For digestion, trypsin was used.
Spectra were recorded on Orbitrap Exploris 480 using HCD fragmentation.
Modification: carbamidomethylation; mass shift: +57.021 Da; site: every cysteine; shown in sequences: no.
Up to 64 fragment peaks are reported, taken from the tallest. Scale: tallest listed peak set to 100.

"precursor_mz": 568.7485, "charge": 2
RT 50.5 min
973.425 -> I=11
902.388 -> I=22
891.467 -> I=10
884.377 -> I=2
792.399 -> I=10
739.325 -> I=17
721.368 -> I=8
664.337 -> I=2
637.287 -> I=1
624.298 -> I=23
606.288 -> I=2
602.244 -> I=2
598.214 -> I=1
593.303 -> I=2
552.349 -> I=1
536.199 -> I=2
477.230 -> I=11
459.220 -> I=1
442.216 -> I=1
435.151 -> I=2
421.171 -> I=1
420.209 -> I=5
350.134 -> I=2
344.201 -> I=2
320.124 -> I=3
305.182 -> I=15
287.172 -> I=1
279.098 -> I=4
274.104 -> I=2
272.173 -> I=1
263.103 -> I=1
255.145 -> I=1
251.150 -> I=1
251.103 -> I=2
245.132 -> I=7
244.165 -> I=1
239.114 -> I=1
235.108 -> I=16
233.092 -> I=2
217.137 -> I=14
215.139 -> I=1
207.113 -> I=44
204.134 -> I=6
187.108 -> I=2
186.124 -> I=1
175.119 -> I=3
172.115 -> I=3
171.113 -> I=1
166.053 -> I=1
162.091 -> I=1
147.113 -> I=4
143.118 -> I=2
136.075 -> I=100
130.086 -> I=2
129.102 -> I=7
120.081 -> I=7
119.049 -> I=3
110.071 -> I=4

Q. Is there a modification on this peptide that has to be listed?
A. The answer is no.

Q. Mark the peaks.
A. 147.113 y1 | 204.134 y2 | 305.182 y3 | 420.209 y4 | 477.230 y5 | 624.298 y6 | 739.325 y7 | 902.388 y8 | 973.425 y9 | 235.108 b2 | 129.102 y1-H2O | 130.086 y1-NH3 | 186.124 y2-H2O | 187.108 y2-NH3 | 287.172 y3-H2O | 459.220 y5-H2O | 606.288 y6-H2O | 884.377 y8-H2O | 207.113 a2 | 251.103 internal YD-CO | 263.103 internal DF | 274.104 internal GDT | 279.098 internal YD | 320.124 internal DFG | 350.134 internal AYD | 421.171 internal FGDT | 435.151 internal DFGD | 120.081 F immonium | 136.075 Y immonium

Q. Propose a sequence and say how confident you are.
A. YAYDFGDTGK (confidence 99%)
Looks chimeric with: MIVAGASAYPR/2 at m/z 568.30, with 175.119 y1 | 245.132 b2 | 272.173 y2 | 344.201 b3 | 593.303 y5 | 664.337 y6 | 792.399 y8 | 891.467 y9